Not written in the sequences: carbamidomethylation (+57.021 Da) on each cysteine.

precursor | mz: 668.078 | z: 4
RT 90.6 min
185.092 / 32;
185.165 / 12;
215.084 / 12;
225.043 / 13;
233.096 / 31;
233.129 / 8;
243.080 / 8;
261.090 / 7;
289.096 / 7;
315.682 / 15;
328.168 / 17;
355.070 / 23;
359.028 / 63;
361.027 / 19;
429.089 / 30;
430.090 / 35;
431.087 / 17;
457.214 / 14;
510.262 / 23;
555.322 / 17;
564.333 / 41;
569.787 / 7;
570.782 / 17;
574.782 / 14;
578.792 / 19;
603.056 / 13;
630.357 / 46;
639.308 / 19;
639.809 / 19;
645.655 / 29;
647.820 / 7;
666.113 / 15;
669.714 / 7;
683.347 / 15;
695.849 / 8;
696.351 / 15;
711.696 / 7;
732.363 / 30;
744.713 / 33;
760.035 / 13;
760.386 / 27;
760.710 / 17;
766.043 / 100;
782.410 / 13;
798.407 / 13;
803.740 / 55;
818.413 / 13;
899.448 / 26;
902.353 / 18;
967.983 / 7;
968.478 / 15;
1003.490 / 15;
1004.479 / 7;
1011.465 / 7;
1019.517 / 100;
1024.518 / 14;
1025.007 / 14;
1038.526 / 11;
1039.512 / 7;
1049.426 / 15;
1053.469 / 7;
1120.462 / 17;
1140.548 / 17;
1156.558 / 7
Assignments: 630.357 [y6]; 315.682 [y6²⁺]; 1019.517 [y9]; 510.262 [y9²⁺]; 578.792 [y10²⁺]; 899.448 [y15²⁺]; 967.983 [y16²⁺]; 645.655 [y16³⁺]; 1024.518 [y17²⁺]; 683.347 [y17³⁺]; 732.363 [y18³⁺]; 766.043 [y19³⁺]; 574.782 [y19⁴⁺]; 803.740 [y20³⁺]; 603.056 [y20⁴⁺]; 261.090 [b2]; 569.787 [y10-H2O²⁺]; 243.080 [b2-H2O]; 457.214 [b4-H2O]; 1011.465 [b16-H2O²⁺]; 233.096 [a2]; 185.092 [int PS]; 968.478 [y16²⁺ 13C]
Proposed peptide: EMITM[+15.9949]LHYDLLHHPYEPSGNKK
ID confidence: good, 90%
Competing matches: nothing close
Mods: oxidation on M5
Formula: C119H181N31O35S2
Theoretical neutral mass: 2668.2778 Da
Matched intensity: 48%
Protein's organism: Homo sapiens
Precursor neutral mass: 2668.283 Da

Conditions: Sample species: Homo sapiens. The proteins had been digested by trypsin. Fragmentation method: HCD.